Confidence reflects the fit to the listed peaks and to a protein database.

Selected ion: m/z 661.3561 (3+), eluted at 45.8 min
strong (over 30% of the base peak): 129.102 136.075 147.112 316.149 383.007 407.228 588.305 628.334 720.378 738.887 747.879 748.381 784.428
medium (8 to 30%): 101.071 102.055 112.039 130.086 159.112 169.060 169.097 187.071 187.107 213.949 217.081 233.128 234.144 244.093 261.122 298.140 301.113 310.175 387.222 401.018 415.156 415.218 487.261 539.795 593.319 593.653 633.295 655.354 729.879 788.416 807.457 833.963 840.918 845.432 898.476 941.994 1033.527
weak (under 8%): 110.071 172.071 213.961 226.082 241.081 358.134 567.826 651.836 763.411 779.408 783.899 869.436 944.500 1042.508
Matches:
* VSEVKPTYRN(+0.98)SITVPYK, 98%
Calculated mass: 1981.0520 Da
Protein match: Transcriptional activator protein Pur-alpha (Pura, P42669)
Residues: 245-261
Organism: Mus musculus
Observed mass: 1981.046 Da
Stretches of unproven order: P6-Y8, R9-N10, S11-T13
Matched peaks: 407.228 -> y3, 129.102 -> y1-H2O, 720.378 -> y12^2, 628.334 -> y16^3, 147.112 -> y1, 136.075 -> immonium Y, 784.428 -> y13^2, 316.149 -> b3, 588.305 -> b10^2, 738.887 -> b13^2, 807.457 -> y7, 298.140 -> b3-H2O, 130.086 -> y1-NH3, 729.879 -> b13-H2O^2, 187.107 -> b2, 833.963 -> y14^2, 102.055 -> immonium E, 898.476 -> y15^2, 941.994 -> y16^2, 159.112 -> a2, 633.295 -> internal PTYRN(+0.98), 310.175 -> y2, 233.128 -> internal PY-CO, 788.416 -> b14^2, 539.795 -> y9^2, 169.097 -> b2-H2O, 217.081 -> internal SE, 261.122 -> internal PY, 655.354 -> precursor-H2O^3, 415.218 -> b4, 387.222 -> a4, 779.408 -> b14-H2O^2

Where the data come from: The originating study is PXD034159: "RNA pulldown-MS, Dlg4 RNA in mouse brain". The sample was taken from Mus musculus. Experimental condition: material: brain lysate; extract: RNA pulldown eluate (biotin elution). Digest: trypsin. Spectra from Q Exactive HF.